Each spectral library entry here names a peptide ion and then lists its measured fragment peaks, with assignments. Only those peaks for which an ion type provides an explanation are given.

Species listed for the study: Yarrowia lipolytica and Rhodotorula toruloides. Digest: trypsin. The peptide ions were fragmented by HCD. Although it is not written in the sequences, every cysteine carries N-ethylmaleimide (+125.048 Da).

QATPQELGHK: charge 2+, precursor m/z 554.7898
110.07/4% H immonium|129.10/3% y_1-H2O|147.11/7% y_1|172.11/8% a_2|182.09/9% b_2-H2O|183.08/5% b_2-NH3|195.09/3% int GH|200.10/17% b_2
226.12/4% int PQ|283.14/10% b_3-H2O|284.12/6% b_3-NH3|284.17/4% y_2|301.15/11% b_3|341.19/8% y_3|355.16/4% int PQE|395.71/5% y_7-H2O 2+
404.72/46% y_7 2+|446.24/6% y_8-H2O 2+|454.28/8% y_4|455.24/15% y_8 2+|472.73/3% b_9-H2O 2+|481.74/4% b_9 2+|545.79/100% precursor-H2O 2+|546.28/51% precursor-NH3 2+
583.32/9% y_5|637.29/3% b_6-H2O|638.28/2% b_6-NH3|662.32/5% int PQELGH|711.38/5% y_6|790.42/5% y_7-H2O|807.40/6% b_8-H2O|808.43/69% y_7
909.48/28% y_8|944.45/2% b_9-H2O|980.51/5% y_9
Probability: 99%

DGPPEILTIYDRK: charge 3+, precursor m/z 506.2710
129.10/6% y_1-H2O|136.08/7% Y immonium|145.06/6% a_2|147.11/3% y_1|173.06/3% b_2|199.11/3% int PE-CO|227.10/11% int PE|252.10/3% b_3-H2O
270.11/2% b_3|303.21/4% y_2|340.19/8% int PEI|347.70/3% y_5 2+|416.57/3% y_10 3+|418.24/4% y_3|437.24/4% int PPEI|448.92/48% y_11 3+
453.27/3% int PEIL|511.31/5% y_8 2+|550.32/5% int PPEIL|575.83/7% y_9 2+|581.31/24% y_4|624.36/100% y_10 2+|651.37/6% int PPEILT|672.88/42% y_11 2+
694.39/10% y_5|795.44/19% y_6|908.52/14% y_7|1021.61/9% y_8|1150.65/3% y_9
Probability: 99%